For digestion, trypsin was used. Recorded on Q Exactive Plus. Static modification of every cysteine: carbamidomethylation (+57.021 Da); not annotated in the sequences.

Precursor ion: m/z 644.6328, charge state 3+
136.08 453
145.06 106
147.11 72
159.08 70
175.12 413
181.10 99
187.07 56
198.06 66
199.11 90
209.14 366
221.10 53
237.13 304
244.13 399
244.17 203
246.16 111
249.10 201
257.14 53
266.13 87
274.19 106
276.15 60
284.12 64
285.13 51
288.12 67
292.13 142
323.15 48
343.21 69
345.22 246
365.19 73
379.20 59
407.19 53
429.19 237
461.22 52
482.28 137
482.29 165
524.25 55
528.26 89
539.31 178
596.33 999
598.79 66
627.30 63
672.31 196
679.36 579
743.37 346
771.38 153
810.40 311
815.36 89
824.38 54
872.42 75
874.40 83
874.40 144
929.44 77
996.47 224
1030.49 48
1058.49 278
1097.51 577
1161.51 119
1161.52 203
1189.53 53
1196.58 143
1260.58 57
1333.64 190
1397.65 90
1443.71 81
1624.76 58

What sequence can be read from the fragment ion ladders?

Since the precursor at m/z 644.6328 has charge 3+, its neutral mass is 1930.877 Da.

The y-ion series, read from the C-terminus, with a start of 19.018 (water plus a proton):
y1 175.12: +156.10 = R
y2 274.19: +99.07 = V
y3 345.22: +71.03 = A
y4 482.28: +137.06 = H
y5 539.31: +57.03 = G
y6 596.33: +57.02 = G
y7 743.37: +147.04 = M(+15.99)
y8 874.40: +131.03 = M
y? 1161.52: +287.12 = a mass that would fit T + W
y? 1260.58: +99.06 = V
y? 1397.65: +137.07 = H
From the final y ion to the whole peptide (MH+): 534.23 = an unassigned stretch

The b series goes from the N-terminus, and its starting value is a proton (1.007):
b2 145.06: +144.05 = a mass that would fit G + S
b3 244.13: +99.07 = V
b4 407.19: +163.06 = Y
b6 672.31: +265.12 = a mass that would fit H + Q
b7 771.38: +99.07 = V
b8 872.42: +101.04 = T
b9 929.44: +57.02 = G
b10 1058.49: +129.05 = E
b11 1189.53: +131.04 = M

b 407.19 plus y 1397.65 differs from the neutral mass plus two protons by 128.05 = Q

Combined: [gap 144.05]VYQHVTGEMM(ox)GGHAVR. These steps give only the mass of each gap.

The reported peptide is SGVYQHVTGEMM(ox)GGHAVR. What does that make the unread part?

144.05 Da is SG, whose residues add up to 144.053.
Total: 1930.878 Da calculated, 1930.877 Da from the precursor.

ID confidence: firm, 98%
Assigned peaks: 136.08 (imm Y), 145.06 (b2), 159.08 (int TG), 175.12 (y1), 187.07 (int GE), 209.14 (int HV-CO), 237.13 (int HV), 244.13 (b3), 266.13 (int QH), 274.19 (y2), 288.12 (int TGE), 292.13 (int YQ), 323.15 (int GGHA), 345.22 (y3), 365.19 (int QHV), 379.20 (a4), 407.19 (b4), 429.19 (y8-NH3++), 482.28 (y4), 528.26 (int VYQH), 539.31 (y5), 596.33 (y6), 672.31 (b6), 679.36 (y7-CH4SO), 743.37 (y7), 771.38 (b7), 810.40 (y8-CH4SO), 872.42 (b8), 874.40 (y8), 929.44 (b9), 996.47 (y10-CH4SO), 1030.49 (a10), 1058.49 (b10), 1097.51 (y11-CH4SO), 1161.52 (y11), 1189.53 (b11), 1196.58 (y12-CH4SO), 1260.58 (y12), 1333.64 (y13-CH4SO), 1397.65 (y13), 1624.76 (y15-CH4SO)